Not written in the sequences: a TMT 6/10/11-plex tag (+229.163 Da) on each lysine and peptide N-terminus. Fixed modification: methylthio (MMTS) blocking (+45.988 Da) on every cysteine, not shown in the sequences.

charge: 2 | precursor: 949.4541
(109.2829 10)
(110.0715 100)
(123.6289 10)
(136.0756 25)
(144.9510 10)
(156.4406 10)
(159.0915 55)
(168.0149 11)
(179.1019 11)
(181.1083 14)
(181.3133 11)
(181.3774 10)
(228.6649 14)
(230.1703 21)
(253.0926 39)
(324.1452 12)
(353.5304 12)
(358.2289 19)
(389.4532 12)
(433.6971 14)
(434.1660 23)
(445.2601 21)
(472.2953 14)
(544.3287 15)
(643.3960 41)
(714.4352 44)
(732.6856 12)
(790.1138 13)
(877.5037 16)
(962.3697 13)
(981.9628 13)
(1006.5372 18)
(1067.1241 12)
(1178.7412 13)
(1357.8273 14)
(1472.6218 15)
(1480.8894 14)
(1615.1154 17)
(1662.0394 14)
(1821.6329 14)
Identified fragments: 110.07 imm(H), 136.08 imm(Y), 159.09 imm(W), 230.17 intact tag, 253.09 HD internal, 324.15 WH internal, 358.23 b2, 434.17 y3, 445.26 b3, 544.33 b4, 643.40 b5, 714.44 b6, 877.50 b7, 1006.54 b8
Proposed sequence: GASVVAYEGQSWHDY
Confidence in the match: confident, 99%
Modified residues: only the fixed ones | Error: +4.8 ppm | Bonds covered: 8 of 14 | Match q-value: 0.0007 | Source protein: Four and a half LIM domains protein 1 (FHL1, G1U6H6) | Residues: 263-277 | Protein's organism: Oryctolagus cuniculus | Neutral mass: 1896.894 Da | Specificity: one end was not made by the enzyme

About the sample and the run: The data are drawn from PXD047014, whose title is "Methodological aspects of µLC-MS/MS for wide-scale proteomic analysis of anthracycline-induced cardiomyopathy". Biological source: Oryctolagus cuniculus. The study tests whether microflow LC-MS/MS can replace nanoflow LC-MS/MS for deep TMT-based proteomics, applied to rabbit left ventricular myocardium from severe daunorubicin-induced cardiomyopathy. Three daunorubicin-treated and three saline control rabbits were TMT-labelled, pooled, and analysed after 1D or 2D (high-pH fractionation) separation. Proteolysis: trypsin. The measurements used Q Exactive as the mass spectrometer and HCD for fragmentation.